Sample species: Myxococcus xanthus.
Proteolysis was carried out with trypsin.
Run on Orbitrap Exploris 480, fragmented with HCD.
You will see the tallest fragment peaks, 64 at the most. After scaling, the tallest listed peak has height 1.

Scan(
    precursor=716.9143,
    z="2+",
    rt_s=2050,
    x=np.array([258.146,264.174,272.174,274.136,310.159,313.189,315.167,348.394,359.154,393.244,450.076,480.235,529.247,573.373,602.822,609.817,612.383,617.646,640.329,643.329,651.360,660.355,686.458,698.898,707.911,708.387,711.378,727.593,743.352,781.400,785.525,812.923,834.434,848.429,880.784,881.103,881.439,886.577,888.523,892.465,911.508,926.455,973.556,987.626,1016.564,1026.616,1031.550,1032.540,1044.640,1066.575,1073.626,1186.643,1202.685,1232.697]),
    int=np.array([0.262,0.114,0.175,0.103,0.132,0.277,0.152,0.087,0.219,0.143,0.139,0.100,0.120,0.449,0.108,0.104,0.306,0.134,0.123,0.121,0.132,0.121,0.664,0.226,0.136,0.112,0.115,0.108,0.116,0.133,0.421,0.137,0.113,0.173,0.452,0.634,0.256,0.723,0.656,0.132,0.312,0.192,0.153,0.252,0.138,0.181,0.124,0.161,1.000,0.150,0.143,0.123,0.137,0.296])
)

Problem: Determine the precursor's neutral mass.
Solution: With 1.00728 as the proton mass, (m/z − 1.00728) × 2 = 1431.814 Da.

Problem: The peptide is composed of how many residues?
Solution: Length: 14 residues.

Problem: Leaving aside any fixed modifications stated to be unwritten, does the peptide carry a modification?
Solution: No, none.

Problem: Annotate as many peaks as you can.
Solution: 258.146 b3, 529.247 b6-18, 573.373 y5, 651.360 y13-18(2+), 686.458 y6, 707.911 parent-18(2+), 785.525 y7, 886.577 y8, 987.626 y9, 1044.640 y10, 1232.697 y12

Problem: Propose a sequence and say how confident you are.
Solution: LSGMGTTVISLVVR 0.99

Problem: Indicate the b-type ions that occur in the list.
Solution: b3.